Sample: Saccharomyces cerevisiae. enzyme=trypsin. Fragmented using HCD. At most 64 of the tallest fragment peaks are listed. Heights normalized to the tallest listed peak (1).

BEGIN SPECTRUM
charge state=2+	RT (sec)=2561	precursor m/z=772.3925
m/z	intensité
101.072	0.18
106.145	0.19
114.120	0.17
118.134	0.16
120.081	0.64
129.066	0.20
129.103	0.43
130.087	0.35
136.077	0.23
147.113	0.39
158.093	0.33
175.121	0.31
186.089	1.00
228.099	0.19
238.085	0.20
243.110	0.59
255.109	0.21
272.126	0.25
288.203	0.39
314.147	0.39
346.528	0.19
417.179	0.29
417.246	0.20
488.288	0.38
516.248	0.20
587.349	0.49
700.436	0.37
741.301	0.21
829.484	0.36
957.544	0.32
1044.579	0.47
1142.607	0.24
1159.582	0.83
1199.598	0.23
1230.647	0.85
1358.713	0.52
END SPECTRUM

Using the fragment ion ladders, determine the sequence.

The 2+ precursor at m/z 772.3925 corresponds to a neutral mass of 1542.770 Da.

Beginning at water plus a proton (19.018), read the y ions from the C-terminus:
y1 175.121: +156.103 = R
y2 288.203: +113.082 = L/I
y3 417.246: +129.043 = E
y4 488.288: +71.042 = A
y5 587.349: +99.061 = V
y6 700.436: +113.087 = L/I
y7 829.484: +129.048 = E
y8 957.544: +128.060 = Q
y9 1044.579: +87.035 = S
y? 1230.647: +186.068 = a gap that fits W, or A + D, or E + G (order open)
y? 1358.713: +128.066 = a gap that fits Q, or A + G (order open)
Step from the last y ion to MH+: 185.06 = a gap that fits A + N, or G + Q (order open)

The b series is read from the N-terminus and starts from a proton (1.007):
b2 186.089: +185.082 = a gap that fits A + N, or G + Q (order open)
b3 243.110: +57.021 = G
b4 314.147: +71.037 = A

Combined: [185.082]GA[186.068]SQELVAELR. These steps give only the mass of each gap. I and L are not distinguished.

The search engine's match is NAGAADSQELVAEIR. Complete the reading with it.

- NA: calculated 185.080, observed 185.082
- AD: calculated 186.064, observed 186.068
Total: 1542.764 Da calculated, 1542.770 Da from the precursor.

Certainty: near certain, 99%
Peak annotations:
175.12  y1
288.20  y2
417.25  y3
488.29  y4
587.35  y5
700.44  y6
829.48  y7
957.54  y8
1044.58  y9
1159.58  y10
1230.65  y11
1358.71  y13
186.09  b2
243.11  b3
314.15  b4
158.09  a2
129.07  internal-AG
101.07  Q immonium